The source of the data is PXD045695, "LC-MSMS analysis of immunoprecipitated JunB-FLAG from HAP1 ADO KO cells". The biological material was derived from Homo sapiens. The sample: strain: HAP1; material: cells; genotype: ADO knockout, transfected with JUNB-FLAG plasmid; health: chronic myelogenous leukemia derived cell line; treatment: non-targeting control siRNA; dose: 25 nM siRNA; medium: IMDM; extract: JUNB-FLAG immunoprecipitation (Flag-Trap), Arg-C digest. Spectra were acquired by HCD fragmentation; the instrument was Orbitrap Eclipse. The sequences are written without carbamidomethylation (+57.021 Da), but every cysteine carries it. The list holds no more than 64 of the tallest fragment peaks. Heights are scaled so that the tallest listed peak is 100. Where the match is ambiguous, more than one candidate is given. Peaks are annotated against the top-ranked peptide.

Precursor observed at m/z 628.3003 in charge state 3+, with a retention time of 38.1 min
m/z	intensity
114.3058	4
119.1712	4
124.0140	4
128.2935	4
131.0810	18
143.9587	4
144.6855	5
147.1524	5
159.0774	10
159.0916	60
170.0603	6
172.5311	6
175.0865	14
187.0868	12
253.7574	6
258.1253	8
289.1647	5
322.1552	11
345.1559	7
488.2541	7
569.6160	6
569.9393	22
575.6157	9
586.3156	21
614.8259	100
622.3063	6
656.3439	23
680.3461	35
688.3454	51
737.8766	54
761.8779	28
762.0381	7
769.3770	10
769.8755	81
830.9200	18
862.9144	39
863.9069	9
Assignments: 488.2541 [y8 2+] | 586.3156 [y10 2+ +PV] | 614.8259 [y11 2+ +G] | 688.3454 [y12 2+ +M[Oxidation]] | 769.8755 [y13 2+ +Y] | 862.9144 [y14 2+ +W] | 575.6157 [y14 3+] | 159.0774 [b2 +SA] | 345.1559 [b3 +W] | 656.3439 [y12-CH4SO 2+] | 737.8766 [y13-CH4SO 2+] | 830.9200 [y14-CH4SO 2+] | 131.0810 [a2] | 258.1253 [AW internal] | 159.0916 [Imm-W]
Interpretation: SAWYM[Oxidation]GPVSRQEAQTR [good, 90%]
Elemental formula: C80H123N25O26S
Precursor error: -0.1 ppm
Bond coverage: 6 of 15
Protein match: Crk-like protein (CRKL, P46109)
Position in protein: 12-27
Species: Homo sapiens
Measured neutral mass: 1881.879 Da
Residues the ladder does not order: S1-A2, P7-V8, S9-R16